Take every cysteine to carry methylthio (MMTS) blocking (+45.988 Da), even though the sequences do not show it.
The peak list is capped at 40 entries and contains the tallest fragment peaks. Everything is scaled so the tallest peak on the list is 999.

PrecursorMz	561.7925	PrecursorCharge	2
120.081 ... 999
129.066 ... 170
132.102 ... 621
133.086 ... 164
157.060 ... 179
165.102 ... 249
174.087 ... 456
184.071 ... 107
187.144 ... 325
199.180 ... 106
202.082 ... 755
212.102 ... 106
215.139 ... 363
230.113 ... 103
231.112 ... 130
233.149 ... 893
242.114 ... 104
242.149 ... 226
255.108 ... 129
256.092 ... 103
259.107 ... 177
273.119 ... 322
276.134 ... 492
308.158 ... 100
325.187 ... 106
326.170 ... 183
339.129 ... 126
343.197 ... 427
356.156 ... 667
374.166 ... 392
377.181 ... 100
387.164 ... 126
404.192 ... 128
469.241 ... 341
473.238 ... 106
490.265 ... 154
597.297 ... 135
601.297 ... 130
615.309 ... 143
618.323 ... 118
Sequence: NSATIQFQTL (confident, 99%)
Mods: none
Calculated monoisotopic mass: 1121.5717 Da
Error: -1.1 ppm
Backbone bonds with an ion: 6 of 9
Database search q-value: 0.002
Source protein: Uncharacterized protein (MARPO_0112s0050, A0A2R6WC40)
Precursor neutral mass: 1121.570 Da
Peptide ends: one end was not made by the enzyme
Residues the ladder does not order: N1-S2, I5-Q6, F7-Q8
Identified fragments: y1 (132.102), y2 (233.149), b2 (202.082), b3 (273.119), b4 (374.166), b6 (615.309), y2-H2O (215.139), y3-H2O (343.197), y4-H2O (490.265), y5-H2O (618.323), b2-H2O (184.071), b3-H2O (255.108), b3-NH3 (256.092), b4-H2O (356.156), b5-H2O (469.241), b6-H2O (597.297), a2 (174.087), internal QT-H2O (212.102), internal QT (230.113), internal IQ (242.149), internal QF (276.134), internal FQT (377.181), internal QFQ (404.192), imm F (120.081)

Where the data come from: The sample was taken from Marchantia polymorpha. Protease used: trypsin. For these measurements the instrument was Orbitrap Exploris 480 and fragmentation was done by HCD.